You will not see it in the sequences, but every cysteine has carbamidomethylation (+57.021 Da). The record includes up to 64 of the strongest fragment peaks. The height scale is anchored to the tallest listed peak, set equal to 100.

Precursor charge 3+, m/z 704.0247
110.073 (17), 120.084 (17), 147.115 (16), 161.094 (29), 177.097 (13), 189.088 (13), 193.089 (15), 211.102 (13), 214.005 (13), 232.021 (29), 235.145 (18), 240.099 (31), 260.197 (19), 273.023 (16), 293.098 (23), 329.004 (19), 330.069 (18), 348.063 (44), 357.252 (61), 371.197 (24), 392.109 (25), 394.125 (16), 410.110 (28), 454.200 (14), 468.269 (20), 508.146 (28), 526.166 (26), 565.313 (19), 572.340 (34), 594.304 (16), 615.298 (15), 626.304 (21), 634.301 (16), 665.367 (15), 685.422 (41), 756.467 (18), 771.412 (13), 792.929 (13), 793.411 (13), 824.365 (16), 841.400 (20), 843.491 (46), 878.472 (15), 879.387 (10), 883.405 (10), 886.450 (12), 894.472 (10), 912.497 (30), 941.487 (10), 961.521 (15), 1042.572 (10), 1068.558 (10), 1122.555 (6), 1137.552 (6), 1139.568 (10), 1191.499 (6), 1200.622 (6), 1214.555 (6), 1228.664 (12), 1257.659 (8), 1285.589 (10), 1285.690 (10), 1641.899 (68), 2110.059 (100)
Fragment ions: p 2110.06, y17 1641.90, y3 357.25, y8 843.49, y6 685.42, y5 572.34, y19-H3PO4++ 912.50, a2 161.09, b4-H3PO4 371.20, y2 260.20, y7 756.47, y1 147.12, y16++ 792.93, b2 189.09
Best hit: TSS[Phospho]LGGSRPSSGLSALSQPLK 80%; TSSLGGSRPSS[Phospho]GLSALSQPLK 5%
The peaks do not settle the modification site.
Precursor neutral mass: 2109.052 Da

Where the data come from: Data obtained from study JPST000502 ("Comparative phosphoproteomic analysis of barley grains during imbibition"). Experimental condition: organism: Hordeum vulgare; strain: Golden Promise; material: embryo; extract: phosphopeptide enrichment (HAMMOC, titania). Proteolysis: trypsin. Instrument | TripleTOF 5600.